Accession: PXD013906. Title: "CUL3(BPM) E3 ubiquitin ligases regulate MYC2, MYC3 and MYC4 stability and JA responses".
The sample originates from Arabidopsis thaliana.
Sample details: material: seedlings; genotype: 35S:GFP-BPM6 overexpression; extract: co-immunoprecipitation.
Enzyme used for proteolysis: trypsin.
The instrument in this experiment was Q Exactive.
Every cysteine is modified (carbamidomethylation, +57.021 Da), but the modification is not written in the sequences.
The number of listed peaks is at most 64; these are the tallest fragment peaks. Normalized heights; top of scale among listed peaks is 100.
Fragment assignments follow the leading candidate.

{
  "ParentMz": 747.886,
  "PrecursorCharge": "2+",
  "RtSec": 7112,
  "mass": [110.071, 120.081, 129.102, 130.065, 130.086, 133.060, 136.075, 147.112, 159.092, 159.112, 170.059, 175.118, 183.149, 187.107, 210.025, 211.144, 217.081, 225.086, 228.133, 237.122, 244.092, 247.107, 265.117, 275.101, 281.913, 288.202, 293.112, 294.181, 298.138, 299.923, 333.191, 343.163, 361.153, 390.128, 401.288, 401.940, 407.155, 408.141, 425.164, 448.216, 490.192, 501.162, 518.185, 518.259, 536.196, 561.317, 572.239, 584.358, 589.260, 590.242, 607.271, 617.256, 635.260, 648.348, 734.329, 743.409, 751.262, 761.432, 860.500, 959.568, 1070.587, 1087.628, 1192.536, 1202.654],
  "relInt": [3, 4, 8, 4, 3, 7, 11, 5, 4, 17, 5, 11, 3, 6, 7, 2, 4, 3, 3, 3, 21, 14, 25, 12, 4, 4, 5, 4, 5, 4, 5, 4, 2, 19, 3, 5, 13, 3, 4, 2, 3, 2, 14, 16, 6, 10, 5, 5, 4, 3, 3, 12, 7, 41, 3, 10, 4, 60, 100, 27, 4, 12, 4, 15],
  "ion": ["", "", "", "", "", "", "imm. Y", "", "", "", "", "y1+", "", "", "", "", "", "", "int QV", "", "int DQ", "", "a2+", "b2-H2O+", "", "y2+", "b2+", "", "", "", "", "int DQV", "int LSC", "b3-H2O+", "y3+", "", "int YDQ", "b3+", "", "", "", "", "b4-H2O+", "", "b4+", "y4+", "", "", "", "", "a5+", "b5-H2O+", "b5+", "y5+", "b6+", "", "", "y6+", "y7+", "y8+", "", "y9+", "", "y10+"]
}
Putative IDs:
- EYDQVVLSCLLR | 0.99
Modifications: only the fixed ones | Theoretical neutral mass: 1493.7548 Da | Matched intensity: 70% | Order not fixed by the main ion series: E1-Y2